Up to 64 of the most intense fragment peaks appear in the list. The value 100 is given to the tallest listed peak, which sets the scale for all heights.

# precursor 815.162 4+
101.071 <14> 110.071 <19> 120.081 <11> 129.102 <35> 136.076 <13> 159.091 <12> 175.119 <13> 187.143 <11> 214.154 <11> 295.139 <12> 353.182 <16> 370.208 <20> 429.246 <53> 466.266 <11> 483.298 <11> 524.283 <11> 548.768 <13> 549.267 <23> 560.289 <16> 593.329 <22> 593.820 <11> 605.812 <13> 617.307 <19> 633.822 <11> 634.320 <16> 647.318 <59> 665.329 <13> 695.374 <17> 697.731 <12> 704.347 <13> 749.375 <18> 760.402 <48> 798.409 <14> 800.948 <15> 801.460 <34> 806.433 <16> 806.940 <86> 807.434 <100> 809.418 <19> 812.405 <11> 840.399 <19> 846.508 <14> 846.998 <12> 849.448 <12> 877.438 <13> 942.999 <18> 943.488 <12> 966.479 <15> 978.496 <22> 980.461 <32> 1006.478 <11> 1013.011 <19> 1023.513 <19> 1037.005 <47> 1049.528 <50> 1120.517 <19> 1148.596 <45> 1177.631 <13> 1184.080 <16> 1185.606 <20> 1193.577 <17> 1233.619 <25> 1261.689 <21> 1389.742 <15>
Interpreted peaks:
429.25 y5
560.29 y6 +M
647.32 y7 +S
760.40 y8 +L
1013.01 y21²⁺
749.38 b6
877.44 b7 +Q
1006.48 b8 +E
1120.52 b9 +N
1233.62 b10 +L
617.31 b10²⁺
980.46 b17²⁺
1037.01 b18²⁺ +L
129.10 y1-H2O
1184.08 b22-H2O²⁺
101.07 immonium Q
110.07 immonium H
120.08 immonium F
136.08 immonium Y
Proposed peptide: RFMQSVQENLPGTHYGNLPGGTLLSMPAGGK [high]
Calculated mass: 3256.6121 Da | Bonds covered: 11 of 30 | Source protein: Aerotolerance regulator N-terminal domain-containing protein (Amuc_1165, B2URA5) | Location: 439-469 | Species: Akkermansia muciniphila | Neutral mass: 3256.619 Da | Residues whose order the peaks leave open: R1-V6, P11-N17, P19-L23, P27-K31

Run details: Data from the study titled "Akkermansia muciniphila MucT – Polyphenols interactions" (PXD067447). Species: Akkermansia muciniphila ATCC BAA-835. Experimental condition: strain: MucT (ATCC BAA-835); material: cells; medium: basal medium; treatment: vehicle control; time: 21 h. Cleavage enzyme: trypsin. The peptide ions were fragmented by HCD; the mass spectrometer was Orbitrap Exploris 480.